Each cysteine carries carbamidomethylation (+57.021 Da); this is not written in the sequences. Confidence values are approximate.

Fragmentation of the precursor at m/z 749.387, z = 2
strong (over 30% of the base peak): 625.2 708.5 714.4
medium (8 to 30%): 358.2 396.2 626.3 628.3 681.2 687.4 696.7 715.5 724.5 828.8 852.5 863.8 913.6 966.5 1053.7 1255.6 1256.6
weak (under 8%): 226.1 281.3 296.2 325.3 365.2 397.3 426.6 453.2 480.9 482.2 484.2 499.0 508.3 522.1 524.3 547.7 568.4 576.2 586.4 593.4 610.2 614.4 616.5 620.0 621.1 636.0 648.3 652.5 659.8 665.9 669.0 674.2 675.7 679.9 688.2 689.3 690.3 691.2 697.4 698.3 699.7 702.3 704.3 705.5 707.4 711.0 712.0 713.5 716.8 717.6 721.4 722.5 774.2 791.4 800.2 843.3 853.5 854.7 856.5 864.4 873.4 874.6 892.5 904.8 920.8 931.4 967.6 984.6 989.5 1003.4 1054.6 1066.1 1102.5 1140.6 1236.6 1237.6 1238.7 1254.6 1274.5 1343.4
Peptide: LEDSSNQVTQAVAK[+8.0142]
Conf.: 99%
Molecular formula: C55[13C]6H104N16[15N]2O25
Calculated mass: 1496.7562 Da
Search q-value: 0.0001
Protein match: Utrophin (UTRN, P46939)
Location: 628-641
Residues whose order the peaks leave open: L1-E2, V12-K14
What each peak is:
mz,ion
325.3,y3
396.2,y4
524.3,y5
625.2,y6
724.5,y7
852.5,y8
966.5,y9
1053.7,y10
1140.6,y11
1255.6,y12
358.2,b3
873.4,b8
1102.5,b10
707.4,y7-17
1238.7,y12-17
628.3,b6-18
1254.6,b12-18
397.3,y4 isotope
626.3,y6 isotope
853.5,y8 isotope
874.6,b8 isotope
967.6,y9 isotope
1054.6,y10 isotope

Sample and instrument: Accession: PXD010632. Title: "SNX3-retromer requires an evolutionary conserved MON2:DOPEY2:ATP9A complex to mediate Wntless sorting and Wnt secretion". Sample from Homo sapiens. Experimental condition: strain: RPE-1; material: cell lysate; extract: GFP nanotrap immunoprecipitation; silac channels: GFP (light), GFP-SNX3 (medium), GFP-SNX12 (heavy). Proteins were cut into peptides with trypsin. Data were collected with CID fragmentation on LTQ Orbitrap Velos. Fragment masses are of low resolution, good to about 0.5 m/z.